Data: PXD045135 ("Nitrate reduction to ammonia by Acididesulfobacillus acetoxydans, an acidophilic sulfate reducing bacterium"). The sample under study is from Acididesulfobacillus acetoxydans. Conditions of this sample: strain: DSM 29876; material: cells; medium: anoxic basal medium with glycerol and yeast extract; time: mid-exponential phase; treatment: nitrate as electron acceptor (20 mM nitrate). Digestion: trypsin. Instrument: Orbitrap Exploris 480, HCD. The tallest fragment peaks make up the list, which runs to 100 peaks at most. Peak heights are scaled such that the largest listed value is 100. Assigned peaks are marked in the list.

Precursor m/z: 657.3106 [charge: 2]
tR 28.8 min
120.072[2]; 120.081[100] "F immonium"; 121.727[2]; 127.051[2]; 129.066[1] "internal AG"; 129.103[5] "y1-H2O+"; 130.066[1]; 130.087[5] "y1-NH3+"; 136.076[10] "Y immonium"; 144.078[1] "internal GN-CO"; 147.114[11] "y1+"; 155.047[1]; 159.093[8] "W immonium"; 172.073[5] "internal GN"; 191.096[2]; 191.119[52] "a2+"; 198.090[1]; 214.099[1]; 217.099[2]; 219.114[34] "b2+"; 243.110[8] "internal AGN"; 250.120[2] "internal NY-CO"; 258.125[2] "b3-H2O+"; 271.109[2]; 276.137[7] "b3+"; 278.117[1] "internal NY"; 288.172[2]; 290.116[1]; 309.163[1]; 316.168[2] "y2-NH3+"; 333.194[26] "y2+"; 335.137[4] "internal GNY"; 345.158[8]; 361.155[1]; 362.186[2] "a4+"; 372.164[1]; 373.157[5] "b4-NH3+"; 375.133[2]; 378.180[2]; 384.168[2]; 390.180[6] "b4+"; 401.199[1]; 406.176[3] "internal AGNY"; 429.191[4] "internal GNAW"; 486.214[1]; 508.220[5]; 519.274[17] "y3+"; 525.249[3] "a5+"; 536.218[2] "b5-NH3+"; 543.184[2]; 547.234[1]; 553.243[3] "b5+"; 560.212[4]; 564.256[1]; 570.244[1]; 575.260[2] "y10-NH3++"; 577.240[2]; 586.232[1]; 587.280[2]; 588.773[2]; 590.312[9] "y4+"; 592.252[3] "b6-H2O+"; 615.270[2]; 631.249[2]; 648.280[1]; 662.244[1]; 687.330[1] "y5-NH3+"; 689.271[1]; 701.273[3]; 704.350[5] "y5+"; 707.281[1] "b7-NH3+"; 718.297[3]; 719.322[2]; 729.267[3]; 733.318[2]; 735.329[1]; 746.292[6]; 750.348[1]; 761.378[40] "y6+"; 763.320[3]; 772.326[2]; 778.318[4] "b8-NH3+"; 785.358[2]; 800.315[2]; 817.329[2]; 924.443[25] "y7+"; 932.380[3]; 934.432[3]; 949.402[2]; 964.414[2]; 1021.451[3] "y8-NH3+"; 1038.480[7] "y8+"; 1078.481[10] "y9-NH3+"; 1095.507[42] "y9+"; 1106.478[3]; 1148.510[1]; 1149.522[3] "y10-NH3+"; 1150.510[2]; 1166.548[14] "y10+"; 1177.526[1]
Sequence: FAGNYGNAWWK
P(correct): 99%
Other possibilities: none
PTMs: none
Molecular formula: C64H80N16O15
Matched intensity: 81%
Bonds covered: 10 of 10
Protein match: Hydroxylamine reductase (hcp, A0A8S0W699)
Location: 283-293
Species: Acididesulfobacillus acetoxydans
Stretches of unproven order: none